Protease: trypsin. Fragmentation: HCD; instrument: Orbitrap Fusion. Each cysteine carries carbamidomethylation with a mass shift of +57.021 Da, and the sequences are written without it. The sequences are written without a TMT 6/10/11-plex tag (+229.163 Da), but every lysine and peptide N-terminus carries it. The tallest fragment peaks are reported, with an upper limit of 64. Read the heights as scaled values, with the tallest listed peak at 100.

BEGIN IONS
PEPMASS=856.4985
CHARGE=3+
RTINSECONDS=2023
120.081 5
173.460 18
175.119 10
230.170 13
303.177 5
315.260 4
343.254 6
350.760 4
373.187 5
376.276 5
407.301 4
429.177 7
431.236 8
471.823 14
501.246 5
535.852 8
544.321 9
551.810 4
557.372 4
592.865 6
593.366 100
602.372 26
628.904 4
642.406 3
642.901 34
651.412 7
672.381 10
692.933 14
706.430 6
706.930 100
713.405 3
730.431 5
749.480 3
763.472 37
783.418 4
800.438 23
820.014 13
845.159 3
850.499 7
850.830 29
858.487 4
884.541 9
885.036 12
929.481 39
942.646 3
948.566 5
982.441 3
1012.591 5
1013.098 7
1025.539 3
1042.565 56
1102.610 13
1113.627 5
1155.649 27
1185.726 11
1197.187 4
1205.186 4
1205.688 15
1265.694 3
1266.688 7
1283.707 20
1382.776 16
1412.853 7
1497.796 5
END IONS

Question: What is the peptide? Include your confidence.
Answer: IKLEQDVQILEQQLQQR [very likely, 90%]

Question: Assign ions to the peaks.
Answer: 175.119 [y1] | 303.177 [y2] | 431.236 [y3] | 544.321 [y4] | 672.381 [y5] | 800.438 [y6] | 929.481 [y7] | 1042.565 [y8] | 1155.649 [y9] | 1283.707 [y10] | 1382.776 [y11] | 1497.796 [y12] | 343.254 [b1] | 350.760 [b2 2+] | 407.301 [b3 2+] | 942.646 [b4] | 471.823 [b4 2+] | 535.852 [b5 2+] | 1185.726 [b6] | 593.366 [b6 2+] | 642.901 [b7 2+] | 1412.853 [b8] | 706.930 [b8 2+] | 763.472 [b9 2+] | 820.014 [b10 2+] | 884.541 [b11 2+] | 948.566 [b12 2+] | 1012.591 [b13 2+] | 1197.187 [b16 2+] | 783.418 [y6-NH3] | 1025.539 [y8-NH3] | 1265.694 [y10-H2O] | 1266.688 [y10-NH3] | 315.260 [a1] | 850.499 [prec-H2O 3+] | 850.830 [prec-NH3 3+] | 230.170 [tag ion] | 885.036 [b11 2+ M+1] | 1013.098 [b13 2+ M+1]

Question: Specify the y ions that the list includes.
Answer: y1, y2, y3, y4, y5, y6, y7, y8, y9, y10, y11 and y12.

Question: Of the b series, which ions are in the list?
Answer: b1, b2, b3, b4, b5, b6, b7, b8, b9, b10, b11, b12, b13 and b16.

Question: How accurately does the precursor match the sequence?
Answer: From the calculated m/z, 856.5022, an error of -4.3 ppm follows.

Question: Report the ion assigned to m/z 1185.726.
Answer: The ion observed at m/z 1185.726 is b6. It represents the first 6 residues (IKLEQD), charge 1+.